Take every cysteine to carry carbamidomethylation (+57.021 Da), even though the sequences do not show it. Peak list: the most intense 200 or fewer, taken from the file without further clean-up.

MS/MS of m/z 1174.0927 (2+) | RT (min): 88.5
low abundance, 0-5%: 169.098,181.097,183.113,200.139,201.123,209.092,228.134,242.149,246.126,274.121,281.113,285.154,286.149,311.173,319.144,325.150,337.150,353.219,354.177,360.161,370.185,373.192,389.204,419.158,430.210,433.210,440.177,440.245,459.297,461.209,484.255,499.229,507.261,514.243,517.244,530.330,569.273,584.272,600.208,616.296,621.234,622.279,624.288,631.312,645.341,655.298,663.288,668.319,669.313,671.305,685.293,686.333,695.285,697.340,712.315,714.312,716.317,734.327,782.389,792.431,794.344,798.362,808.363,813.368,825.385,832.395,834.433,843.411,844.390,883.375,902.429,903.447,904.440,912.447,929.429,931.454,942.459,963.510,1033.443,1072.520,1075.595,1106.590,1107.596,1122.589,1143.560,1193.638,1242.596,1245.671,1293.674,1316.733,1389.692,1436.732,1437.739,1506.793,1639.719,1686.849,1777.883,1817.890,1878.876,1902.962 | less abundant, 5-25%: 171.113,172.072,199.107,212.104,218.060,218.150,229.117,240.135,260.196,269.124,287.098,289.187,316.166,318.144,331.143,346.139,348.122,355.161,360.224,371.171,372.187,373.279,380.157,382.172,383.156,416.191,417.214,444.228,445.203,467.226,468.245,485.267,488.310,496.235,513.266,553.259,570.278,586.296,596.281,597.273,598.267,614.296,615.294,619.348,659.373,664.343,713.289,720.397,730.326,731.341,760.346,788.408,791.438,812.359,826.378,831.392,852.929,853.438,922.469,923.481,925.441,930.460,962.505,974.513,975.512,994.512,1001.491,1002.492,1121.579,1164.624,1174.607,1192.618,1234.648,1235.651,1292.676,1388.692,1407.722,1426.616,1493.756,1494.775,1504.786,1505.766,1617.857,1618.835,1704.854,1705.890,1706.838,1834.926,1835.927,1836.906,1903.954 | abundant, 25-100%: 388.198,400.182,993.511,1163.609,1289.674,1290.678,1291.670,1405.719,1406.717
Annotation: {"201.12": "a2", "229.12": "b2", "242.15": "internal-AGL", "260.20": "y2", "274.12": "internal-AMA", "285.15": "internal-GNI", "287.10": "internal-DGN", "316.17": "internal-LAM", "331.14": "internal-IGC", "348.12": "internal-TMD", "360.16": "internal-MDI", "372.19": "a4", "373.19": "internal-CLV", "373.28": "y3", "382.17": "b4-H2O", "383.16": "b4-NH3", "400.18": "b4", "419.16": "internal-ATMD", "430.21": "internal-GCLV", "444.23": "internal-IGCL", "461.21": "internal-TMDI", "488.31": "y4", "496.24": "b5-NH3", "513.27": "b5", "553.26": "b6-NH3", "570.28": "b6", "619.35": "y5", "712.32": "b7-H2O", "713.29": "b7-NH3", "720.40": "y6", "730.33": "b7", "791.44": "y7", "825.39": "b8-H2O", "826.38": "b8-NH3", "843.41": "b8", "922.47": "y8", "925.44": "b9-NH3", "942.46": "b9", "974.51": "y19^2", "993.51": "y9", "994.51": "y9 13C", "1106.59": "y10", "1107.60": "y10 13C", "1163.61": "y11", "1234.65": "y12", "1235.65": "y12 13C", "1388.69": "y14-NH3", "1389.69": "y14-NH3 13C", "1405.72": "y14", "1406.72": "y14 13C", "1407.72": "y14 13C2", "1504.79": "y15", "1617.86": "y16", "1777.88": "y17", "1817.89": "y18-NH3", "1834.93": "y18", "1835.93": "y18 13C"}
Suggested sequence: LDGNIGCLVNGAGLAMATMDIIK
Probability: 99%
Competing matches: none in contention
Modifications: only the fixed ones
Molecular formula: C99H171N27O32S3
Theoretical neutral mass: 2346.1746 Da
Intensity explained: 35%
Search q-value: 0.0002

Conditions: Sample organism: Hyphomicrobium sp. MC8b. The sample: strain: MC8b; material: cells; medium: mineral minimal medium; time: exponential phase; genome: PRJEB40967. Digested with trypsin. Analysis was carried out on Q Exactive HF.